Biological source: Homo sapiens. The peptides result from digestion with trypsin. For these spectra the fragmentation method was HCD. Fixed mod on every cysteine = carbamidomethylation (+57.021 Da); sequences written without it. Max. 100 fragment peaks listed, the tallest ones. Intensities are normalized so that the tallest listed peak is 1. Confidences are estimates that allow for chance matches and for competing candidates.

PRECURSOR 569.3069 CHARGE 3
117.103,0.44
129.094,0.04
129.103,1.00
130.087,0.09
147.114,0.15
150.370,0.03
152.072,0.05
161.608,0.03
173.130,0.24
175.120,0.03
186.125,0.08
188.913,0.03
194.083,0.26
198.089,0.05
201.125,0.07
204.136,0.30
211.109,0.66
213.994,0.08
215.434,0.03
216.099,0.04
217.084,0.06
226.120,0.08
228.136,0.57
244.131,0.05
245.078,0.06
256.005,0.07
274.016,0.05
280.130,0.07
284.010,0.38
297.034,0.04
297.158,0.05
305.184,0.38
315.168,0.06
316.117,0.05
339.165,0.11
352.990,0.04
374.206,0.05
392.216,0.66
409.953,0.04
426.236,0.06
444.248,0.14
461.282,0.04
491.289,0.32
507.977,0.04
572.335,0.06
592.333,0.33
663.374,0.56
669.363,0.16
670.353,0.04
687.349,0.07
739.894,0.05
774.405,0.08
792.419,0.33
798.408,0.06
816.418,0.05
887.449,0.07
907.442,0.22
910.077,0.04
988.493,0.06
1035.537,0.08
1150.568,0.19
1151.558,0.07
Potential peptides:
- VQSLKDKN[Deamidated]EATVSTGK (prob. 99%)
Share of listed intensity explained: 72%; Backbone bonds with an ion: 13 of 15; Observed mass: 1704.899 Da; Residues the ladder does not order: V1-Q2, L4-K5
Identified fragments:
mz,ion
129.10,y1-H2O
130.09,y1-NH3
147.11,y1
173.13,int. SL-CO
186.13,y2-H2O
198.09,int. QS-H2O
201.13,int. SL
204.14,y2
211.11,b2-NH3
216.10,int. QS
217.08,int. N[Deamidated]E-CO
228.14,b2
244.13,int. KD
245.08,int. N[Deamidated]E
297.16,b3-H2O
305.18,y3
315.17,b3
316.12,int. N[Deamidated]EA
374.21,y4-H2O
392.22,y4
444.25,int. SLKD
491.29,y5
592.33,y6
663.37,y7
739.89,y14^2+
774.41,y8-H2O
792.42,y8
907.44,y9
1035.54,y10
1150.57,y11